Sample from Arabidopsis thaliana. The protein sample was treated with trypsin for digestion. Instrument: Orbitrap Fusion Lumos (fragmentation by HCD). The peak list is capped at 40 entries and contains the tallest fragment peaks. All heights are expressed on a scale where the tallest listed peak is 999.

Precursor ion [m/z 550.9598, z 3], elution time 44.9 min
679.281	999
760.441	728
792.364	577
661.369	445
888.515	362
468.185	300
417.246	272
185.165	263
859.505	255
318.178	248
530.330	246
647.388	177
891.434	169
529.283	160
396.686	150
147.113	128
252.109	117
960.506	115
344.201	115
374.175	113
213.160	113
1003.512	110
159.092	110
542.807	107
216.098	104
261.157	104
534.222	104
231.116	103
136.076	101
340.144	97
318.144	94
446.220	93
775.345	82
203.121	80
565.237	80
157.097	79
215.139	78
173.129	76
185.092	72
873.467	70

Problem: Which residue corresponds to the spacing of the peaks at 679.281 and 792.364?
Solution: The observed gap, 113.083, agrees with the residue mass of leucine or isoleucine (L/I), 113.084.

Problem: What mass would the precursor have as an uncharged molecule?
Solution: It is 1649.858 Da, since (m/z − 1.00728) × 3 gives that value.

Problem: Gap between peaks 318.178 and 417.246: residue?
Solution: It works out to 99.068, which fits valine (V) (residue mass 99.068).

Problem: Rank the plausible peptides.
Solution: NHTDPNIVVMLVGNK
Match probability: 0.99

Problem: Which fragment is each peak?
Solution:
679.28	b6
760.44	y7
792.36	b7
661.37	y6
468.19	b4
417.25	y4
185.17	int(IV-CO)
859.51	y8
318.18	y3
530.33	y5
891.43	b8
396.69	b7^2
147.11	y1
252.11	b2
344.20	int(VML)
213.16	int(IV)
261.16	y2
231.12	int(VM)
340.14	b6^2
446.22	b8^2
775.35	b7-NH3
203.12	int(VM-CO)
565.24	b5
157.10	int(VG)

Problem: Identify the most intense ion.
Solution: m/z 679.281 = b6; the first 6 residues (NHTDPN), charge 1+.

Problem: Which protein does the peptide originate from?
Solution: Ras-related protein RABA1b (RABA1B, Q39222), residues 113 to 127 (shared; other genes: 3).

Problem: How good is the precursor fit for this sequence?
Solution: The expected m/z is 550.9593, making the error +1.0 ppm.

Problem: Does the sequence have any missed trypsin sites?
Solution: No missed sites.